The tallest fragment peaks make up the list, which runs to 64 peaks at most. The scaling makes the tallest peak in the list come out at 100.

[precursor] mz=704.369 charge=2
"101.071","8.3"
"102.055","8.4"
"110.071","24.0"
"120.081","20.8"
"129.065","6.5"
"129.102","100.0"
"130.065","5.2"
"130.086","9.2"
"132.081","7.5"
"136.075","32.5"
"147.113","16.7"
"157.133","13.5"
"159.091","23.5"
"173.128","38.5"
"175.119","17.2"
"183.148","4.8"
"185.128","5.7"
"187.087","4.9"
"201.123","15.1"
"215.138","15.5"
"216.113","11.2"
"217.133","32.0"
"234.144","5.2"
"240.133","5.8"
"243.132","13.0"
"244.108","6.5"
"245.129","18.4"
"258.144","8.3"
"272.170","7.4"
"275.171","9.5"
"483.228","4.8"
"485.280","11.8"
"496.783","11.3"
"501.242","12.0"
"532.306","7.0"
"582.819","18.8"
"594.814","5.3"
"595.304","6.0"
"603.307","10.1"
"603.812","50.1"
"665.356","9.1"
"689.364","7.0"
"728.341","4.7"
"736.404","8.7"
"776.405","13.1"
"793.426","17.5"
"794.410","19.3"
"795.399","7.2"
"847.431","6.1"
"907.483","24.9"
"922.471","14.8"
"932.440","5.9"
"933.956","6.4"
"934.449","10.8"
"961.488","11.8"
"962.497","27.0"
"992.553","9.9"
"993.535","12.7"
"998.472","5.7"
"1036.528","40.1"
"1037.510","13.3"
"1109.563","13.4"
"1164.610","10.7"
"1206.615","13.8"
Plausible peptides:
* GWKEIEYEVVR, probability 0.99
Modifications: none
Calculated monoisotopic mass: 1406.7194 Da
Share of listed intensity explained: 28%
Bond coverage: 6 of 10
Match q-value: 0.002
Neutral mass: 1406.723 Da
Residues the ladder does not order: G1-W2, Y7-V10
Peaks accounted for: {"imm(E)": 102.055, "imm(Y)": 136.075, "imm(W)": 159.091, "y1": 175.119, "a2": 216.113, "b2": 244.108, "b4-H2O": 483.228, "y4-NH3": 485.280, "b4": 501.242, "y9²⁺": 582.819, "y5": 665.356, "y6-H2O": 776.405, "y6": 794.410, "y7": 907.483, "y8": 1036.528, "y9": 1164.610}

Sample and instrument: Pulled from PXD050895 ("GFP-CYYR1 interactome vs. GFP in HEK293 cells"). The biological source of the sample is Homo sapiens. Cleavage enzyme: trypsin. The instrument was Q Exactive HF-X, and the fragmentation method was HCD.